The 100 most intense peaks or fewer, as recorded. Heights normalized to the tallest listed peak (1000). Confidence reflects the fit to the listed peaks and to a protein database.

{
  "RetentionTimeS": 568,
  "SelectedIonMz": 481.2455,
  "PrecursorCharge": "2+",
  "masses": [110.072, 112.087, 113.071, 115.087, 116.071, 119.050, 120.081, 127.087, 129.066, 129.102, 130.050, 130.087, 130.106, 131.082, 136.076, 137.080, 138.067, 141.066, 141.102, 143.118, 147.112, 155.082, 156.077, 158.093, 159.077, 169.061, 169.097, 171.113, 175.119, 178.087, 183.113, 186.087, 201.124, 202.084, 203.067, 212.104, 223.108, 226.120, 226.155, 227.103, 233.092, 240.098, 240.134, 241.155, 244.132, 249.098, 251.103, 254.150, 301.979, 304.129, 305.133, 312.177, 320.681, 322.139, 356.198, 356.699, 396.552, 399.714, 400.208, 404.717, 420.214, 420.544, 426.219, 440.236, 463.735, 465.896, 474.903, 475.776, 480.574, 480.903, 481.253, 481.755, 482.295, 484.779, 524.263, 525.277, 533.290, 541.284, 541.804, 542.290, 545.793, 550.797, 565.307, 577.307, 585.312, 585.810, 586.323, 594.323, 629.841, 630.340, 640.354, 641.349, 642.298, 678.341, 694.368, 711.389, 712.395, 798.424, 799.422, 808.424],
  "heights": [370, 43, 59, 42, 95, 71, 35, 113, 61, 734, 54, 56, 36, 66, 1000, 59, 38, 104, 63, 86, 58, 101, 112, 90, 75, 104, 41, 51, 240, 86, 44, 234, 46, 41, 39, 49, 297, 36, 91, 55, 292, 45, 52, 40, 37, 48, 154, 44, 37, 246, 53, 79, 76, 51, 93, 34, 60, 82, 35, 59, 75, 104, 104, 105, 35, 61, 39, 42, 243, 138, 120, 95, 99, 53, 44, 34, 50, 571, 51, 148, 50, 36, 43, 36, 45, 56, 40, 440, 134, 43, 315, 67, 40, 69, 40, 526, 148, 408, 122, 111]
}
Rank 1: YSAVTQHR
ID confidence: 0.99
Chemical formula: C41H64N14O13; Calculated monoisotopic mass: 960.4777 Da; Precursor mass error: -1.3 ppm; Share of listed intensity explained: 53%; Bond coverage: 7 of 7; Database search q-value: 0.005; Order not fixed by the main ion series: none
Annotation:
immonium H 110.072
immonium R-17 112.087
internal SA-28 131.082
immonium Y 136.076
immonium Y M+1 137.080
internal SA-18 141.066
internal AV-28 143.118
y1-17 158.093
internal SA 159.077
internal AV 171.113
y1 175.119
internal VT-18 183.113
internal VT 201.124
a2 223.108
b2-18 233.092
b2 251.103
b3-18 304.129
b3-18 M+1 305.133
y2 312.177
y5(2+) 320.681
b3 322.139
y6(2+) 356.198
y6(2+) M+1 356.699
y7(2+) 399.714
y3 440.236
y4-17 524.263
y4 541.284
y4 M+1 542.290
y5 640.354
y6-17 694.368
y6 711.389
y6 M+1 712.395
y7 798.424
y7 M+1 799.422

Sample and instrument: Proteins were subjected to digestion with trypsin. The spectra come from Q Exactive, and fragmentation was by HCD.